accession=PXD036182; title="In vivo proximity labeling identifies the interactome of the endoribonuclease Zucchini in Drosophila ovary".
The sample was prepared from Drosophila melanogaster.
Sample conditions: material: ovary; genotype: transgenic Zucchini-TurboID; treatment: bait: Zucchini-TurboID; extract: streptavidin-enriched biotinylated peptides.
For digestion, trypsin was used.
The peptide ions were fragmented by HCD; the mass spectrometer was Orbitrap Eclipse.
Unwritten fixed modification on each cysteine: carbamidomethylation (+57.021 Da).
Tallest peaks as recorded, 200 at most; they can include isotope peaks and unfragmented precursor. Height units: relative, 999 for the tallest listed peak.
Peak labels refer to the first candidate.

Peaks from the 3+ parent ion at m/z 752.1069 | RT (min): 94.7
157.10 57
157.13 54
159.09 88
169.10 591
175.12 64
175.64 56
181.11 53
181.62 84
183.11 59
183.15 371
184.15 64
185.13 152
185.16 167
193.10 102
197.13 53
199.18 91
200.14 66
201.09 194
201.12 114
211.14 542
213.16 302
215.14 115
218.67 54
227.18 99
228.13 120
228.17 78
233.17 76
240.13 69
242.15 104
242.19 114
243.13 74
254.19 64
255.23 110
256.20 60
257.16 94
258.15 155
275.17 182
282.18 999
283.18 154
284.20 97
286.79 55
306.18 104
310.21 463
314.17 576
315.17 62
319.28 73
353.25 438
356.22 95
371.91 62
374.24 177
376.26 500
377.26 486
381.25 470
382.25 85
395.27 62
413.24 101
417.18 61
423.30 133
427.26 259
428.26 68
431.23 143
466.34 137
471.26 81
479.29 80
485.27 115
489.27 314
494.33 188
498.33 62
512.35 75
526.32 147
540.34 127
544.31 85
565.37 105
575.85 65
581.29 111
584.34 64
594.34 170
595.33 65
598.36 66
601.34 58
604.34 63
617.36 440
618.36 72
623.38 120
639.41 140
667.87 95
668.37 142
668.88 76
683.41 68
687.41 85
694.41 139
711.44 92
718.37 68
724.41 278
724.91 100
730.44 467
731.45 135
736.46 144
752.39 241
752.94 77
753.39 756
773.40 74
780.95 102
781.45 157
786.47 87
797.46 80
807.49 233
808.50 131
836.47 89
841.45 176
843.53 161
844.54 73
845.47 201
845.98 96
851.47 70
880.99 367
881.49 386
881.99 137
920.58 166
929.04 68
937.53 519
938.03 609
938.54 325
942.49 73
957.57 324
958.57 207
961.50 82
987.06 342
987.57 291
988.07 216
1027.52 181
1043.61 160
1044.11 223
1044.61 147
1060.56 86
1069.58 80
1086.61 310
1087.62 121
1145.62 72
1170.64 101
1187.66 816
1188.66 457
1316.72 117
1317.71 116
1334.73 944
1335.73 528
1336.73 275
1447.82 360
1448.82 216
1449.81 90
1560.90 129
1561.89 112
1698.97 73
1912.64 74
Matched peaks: 157.13 -> int(LA-CO), 169.10 -> b2+, 183.15 -> int(PL-CO), 184.15 -> int(PL-CO) isotope, 185.13 -> int(LA), 185.16 -> int(LV-CO), 199.18 -> int(LL-CO), 200.14 -> int(NI-CO), 201.09 -> int(AE), 211.14 -> int(PL), 213.16 -> int(LV), 215.14 -> int(EL-CO), 227.18 -> int(LL), 228.13 -> int(NI), 242.19 -> int(IK), 243.13 -> int(EL), 254.19 -> a3+, 257.16 -> y2-H2O+, 258.15 -> y2-NH3+, 275.17 -> y2+, 282.18 -> b3+, 283.18 -> b3+ isotope, 284.20 -> int(VLA), 310.21 -> int(PLV), 314.17 -> int(LAE), 315.17 -> int(LAE) isotope, 353.25 -> a4+, 356.22 -> int(ELL), 374.24 -> y3+, 381.25 -> b4+, 382.25 -> b4+ isotope, 413.24 -> int(VLAE), 423.30 -> int(PLVL), 427.26 -> int(LAEL), 428.26 -> int(LAEL) isotope, 466.34 -> a5+, 471.26 -> y4-H2O+, 479.29 -> y8++, 489.27 -> y4+, 494.33 -> b5+, 565.37 -> b6+, 594.34 -> y10++, 617.36 -> y5+, 618.36 -> y5+ isotope, 623.38 -> int(PLVLAE), 667.87 -> y11++, 668.37 -> y11++ isotope, 668.88 -> y11++ 2nd isotope, 694.41 -> b7+, 724.41 -> y12++, 724.91 -> y12++ isotope, 730.44 -> y6+, 731.45 -> y6+ isotope, 780.95 -> y13++, 781.45 -> y13++ isotope, 807.49 -> b8+, 808.50 -> b8+ isotope, 836.47 -> y14-H2O++, 843.53 -> y7+, 845.47 -> y14++, 845.98 -> y14++ isotope, 880.99 -> y15++, 881.49 -> y15++ isotope, 881.99 -> y15++ 2nd isotope, 920.58 -> b9+, 937.53 -> y16++, 938.03 -> y16++ isotope, 938.54 -> y16++ 2nd isotope, 957.57 -> y8+, 958.57 -> y8+ isotope, 987.06 -> y17++, 987.57 -> y17++ isotope, 988.07 -> y17++ 2nd isotope, 1043.61 -> y18++, 1044.11 -> y18++ isotope, 1044.61 -> y18++ 2nd isotope, 1069.58 -> y9-NH3+, 1086.61 -> y9+, 1087.62 -> y9+ isotope, 1170.64 -> y10-NH3+, 1187.66 -> y10+, 1188.66 -> y10+ isotope, 1316.72 -> y11-H2O+, 1317.71 -> y11-H2O+ isotope, 1334.73 -> y11+, 1335.73 -> y11+ isotope, 1336.73 -> y11+ 2nd isotope, 1447.82 -> y12+, 1448.82 -> y12+ isotope, 1449.81 -> y12+ 2nd isotope, 1560.90 -> y13+, 1561.89 -> y13+ isotope
ID: APLVLAELLFTENIIKDVQK [99%]
PTMs: none | Chemical formula: C105H176N24O30 | Monoisotopic mass: 2253.2984 Da | Precursor error: +0.2 ppm | Bond coverage: 17 of 19